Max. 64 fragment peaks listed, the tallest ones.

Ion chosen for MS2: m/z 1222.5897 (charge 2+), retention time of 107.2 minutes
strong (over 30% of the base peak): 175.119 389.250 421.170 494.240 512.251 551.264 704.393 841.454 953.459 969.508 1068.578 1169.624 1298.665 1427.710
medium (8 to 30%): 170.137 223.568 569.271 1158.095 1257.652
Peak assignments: 175.12 [y1], 389.25 [y3], 704.39 [y6], 841.45 [y7], 969.51 [y8], 1068.58 [y9], 1169.62 [y10], 1298.67 [y11], 1427.71 [y12], 512.25 [b4], 569.27 [b5], 494.24 [b4-H2O], 551.26 [b5-H2O], 421.17 [int(TGFD)]
Rank 1: (pyro)-QWLTGFDSVEETVQHSVETIR
Confidence: 99%
PTMs: cyclisation to pyroglutamate on the N-terminus; Chemical formula: C108H162N28O37; Monoisotopic mass: 2443.1656 Da; Precursor error: -0.3 ppm; Bonds covered: 11 of 20; Taxon: Priestia megaterium; Neutral mass: 2443.165 Da

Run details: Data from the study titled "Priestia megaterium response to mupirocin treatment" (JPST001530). The biological source of the sample is Priestia megaterium NBRC 15308 = ATCC 14581. Recorded for this sample: strain: NBRC 15308 (ATCC 14581). Proteins were digested with trypsin. Measurements were performed with Q Exactive as the instrument.